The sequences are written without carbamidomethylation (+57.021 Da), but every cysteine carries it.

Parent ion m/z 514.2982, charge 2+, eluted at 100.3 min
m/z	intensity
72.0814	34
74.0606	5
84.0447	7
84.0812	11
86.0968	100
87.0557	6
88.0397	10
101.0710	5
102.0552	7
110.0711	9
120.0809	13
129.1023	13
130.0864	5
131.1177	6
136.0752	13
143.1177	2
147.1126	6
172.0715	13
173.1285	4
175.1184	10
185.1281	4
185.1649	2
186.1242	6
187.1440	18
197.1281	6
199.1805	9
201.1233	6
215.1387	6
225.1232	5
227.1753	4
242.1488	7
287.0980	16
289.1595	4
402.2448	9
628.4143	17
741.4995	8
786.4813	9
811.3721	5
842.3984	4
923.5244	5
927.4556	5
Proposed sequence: NGDILLLNR
Confidence: 99%
PTMs: none
Formula: C44H78N14O14
Calculated mass: 1026.5822 Da
Matched intensity: 48%
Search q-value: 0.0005
From protein: DNA-directed RNA polymerase I subunit RPA1 (POLR1A, O95602)
Protein positions: 544-552
Taxon: Homo sapiens
Observed mass: 1026.582 Da
Ions assigned: 86.0968 = L/I immonium; 87.0557 = a1+; 88.0397 = D immonium; 172.0715 = b2+; 175.1184 = y1+; 199.1805 = internal IL-CO; 227.1753 = internal IL; 287.0980 = b3+; 289.1595 = y2+; 402.2448 = y3+; 628.4143 = y5+; 741.4995 = y6+

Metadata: Origin (species): Homo sapiens. Conditions of this sample: strain: MiaPaCa-2; material: cell lysate immunoprecipitate; genotype: Flag-NUPR1 overexpression; treatment: glucose starvation; time: 24 h; extract: anti-Flag immunoprecipitation. Proteins were proteolysed with trypsin. Tandem mass spectra were obtained on Q Exactive Plus by means of HCD fragmentation.